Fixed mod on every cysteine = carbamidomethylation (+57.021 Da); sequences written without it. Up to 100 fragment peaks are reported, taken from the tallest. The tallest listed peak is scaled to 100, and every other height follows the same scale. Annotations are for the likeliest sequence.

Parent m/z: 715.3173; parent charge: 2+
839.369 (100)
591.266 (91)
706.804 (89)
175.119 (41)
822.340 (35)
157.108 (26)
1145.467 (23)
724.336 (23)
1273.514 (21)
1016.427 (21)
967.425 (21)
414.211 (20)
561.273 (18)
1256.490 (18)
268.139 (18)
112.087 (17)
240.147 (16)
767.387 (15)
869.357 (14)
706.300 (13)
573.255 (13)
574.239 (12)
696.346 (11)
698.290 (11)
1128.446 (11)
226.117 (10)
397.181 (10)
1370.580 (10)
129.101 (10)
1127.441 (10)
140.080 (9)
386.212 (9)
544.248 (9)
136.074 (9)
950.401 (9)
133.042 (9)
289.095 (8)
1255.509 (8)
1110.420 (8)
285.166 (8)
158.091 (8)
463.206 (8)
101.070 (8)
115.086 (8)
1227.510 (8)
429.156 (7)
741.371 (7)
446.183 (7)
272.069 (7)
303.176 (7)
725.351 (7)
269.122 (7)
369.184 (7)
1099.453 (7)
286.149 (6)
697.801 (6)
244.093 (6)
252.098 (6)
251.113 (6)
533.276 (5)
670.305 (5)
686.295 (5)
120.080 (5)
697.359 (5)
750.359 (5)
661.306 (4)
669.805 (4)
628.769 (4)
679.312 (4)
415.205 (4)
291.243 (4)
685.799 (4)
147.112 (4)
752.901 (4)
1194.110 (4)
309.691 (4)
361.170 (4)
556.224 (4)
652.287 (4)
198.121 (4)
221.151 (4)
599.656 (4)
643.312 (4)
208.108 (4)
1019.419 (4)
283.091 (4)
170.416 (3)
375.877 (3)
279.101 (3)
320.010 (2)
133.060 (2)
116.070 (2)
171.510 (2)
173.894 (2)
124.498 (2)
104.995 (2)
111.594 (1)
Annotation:
y1 +R	175.119
y2 +Q	303.176
y3 +C	463.206
y4 +Q	591.266
y5 +D	706.300
y6 +Y	869.357
y7 +F	1016.427
y8 +E	1145.467
y9 +Q	1273.514
b2 +RQ	285.166
b3 +E	414.211
b4 +F	561.273
b5 +Y	724.336
b6 +D	839.369
b7 +Q	967.425
b8 +C	1127.441
b9 +Q	1255.509
y1-H2O	157.108
y1-NH3	158.091
y2-NH3	286.149
y3-NH3	446.183
y4-H2O	573.255
y4-NH3	574.239
y8-NH3	1128.446
y9-NH3	1256.490
b2-NH3	268.139
b3-NH3	397.181
b4-NH3	544.248
b6-NH3	822.340
b7-NH3	950.401
b8-NH3	1110.420
a3	386.212
a5	696.346
a8	1099.453
prec-NH3²⁺	706.804
DQ internal	244.093
QC internal	289.095
immonium Q	101.070
immonium R-NH3	112.087
immonium F	120.080
immonium C(cam)	133.042
immonium Y	136.074
Leading candidate: RQEFYDQCQR [very strong]
Modified residues: only the fixed ones; Bonds covered: 9 of 9; Observed mass: 1428.620 Da

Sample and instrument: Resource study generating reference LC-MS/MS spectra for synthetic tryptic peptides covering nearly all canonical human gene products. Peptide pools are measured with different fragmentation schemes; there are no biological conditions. Experimental condition: run type: standard. Fragmentation | HCD. The peptides are synthetic standards.